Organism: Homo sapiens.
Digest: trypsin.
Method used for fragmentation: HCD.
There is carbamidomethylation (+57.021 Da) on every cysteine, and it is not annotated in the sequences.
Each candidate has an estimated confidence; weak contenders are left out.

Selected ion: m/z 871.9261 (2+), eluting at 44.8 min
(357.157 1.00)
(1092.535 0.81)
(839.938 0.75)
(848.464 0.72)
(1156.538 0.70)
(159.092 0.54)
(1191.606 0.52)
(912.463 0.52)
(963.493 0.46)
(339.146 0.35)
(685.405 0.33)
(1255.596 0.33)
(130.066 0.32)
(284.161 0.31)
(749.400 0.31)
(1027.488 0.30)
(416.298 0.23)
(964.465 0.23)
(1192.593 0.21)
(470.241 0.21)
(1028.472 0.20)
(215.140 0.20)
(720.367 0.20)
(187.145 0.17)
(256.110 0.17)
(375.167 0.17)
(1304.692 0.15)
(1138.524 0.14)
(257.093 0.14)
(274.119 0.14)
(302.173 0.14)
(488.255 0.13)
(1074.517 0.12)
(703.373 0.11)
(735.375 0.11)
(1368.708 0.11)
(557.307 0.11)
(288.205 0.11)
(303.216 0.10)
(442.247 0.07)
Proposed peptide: WSTLVEDYGM[+15.9949]ELRK
Confidence: 99%
Mods: oxidation on M10 | Elemental formula: C77H119N19O25S | Calculated mass: 1741.8345 Da | Cleavages seen: 9 of 13 | Source protein: 26S proteasome non-ATPase regulatory subunit 12 (PSMD12, O00232) | Neutral mass: 1741.838 Da
Ions assigned: 159.092 imm. W | 187.145 internal TL-CO | 215.140 internal TL | 256.110 b(2)-H2O | 274.119 b(2) | 284.161 internal STL-H2O | 302.173 internal STL | 303.216 y(2) | 357.157 b(3)-H2O | 375.167 b(3) | 416.298 y(3) | 470.241 b(4)-H2O | 488.255 b(4) | 685.405 y(6)-CH4SO | 703.373 y(12)-CH4SO^2+ | 735.375 y(12)^2+ | 749.400 y(6) | 848.464 y(7)-CH4SO | 912.463 y(7) | 963.493 y(8)-CH4SO | 1027.488 y(8) | 1092.535 y(9)-CH4SO | 1138.524 y(9)-H2O | 1156.538 y(9) | 1191.606 y(10)-CH4SO | 1255.596 y(10) | 1304.692 y(11)-CH4SO | 1368.708 y(11)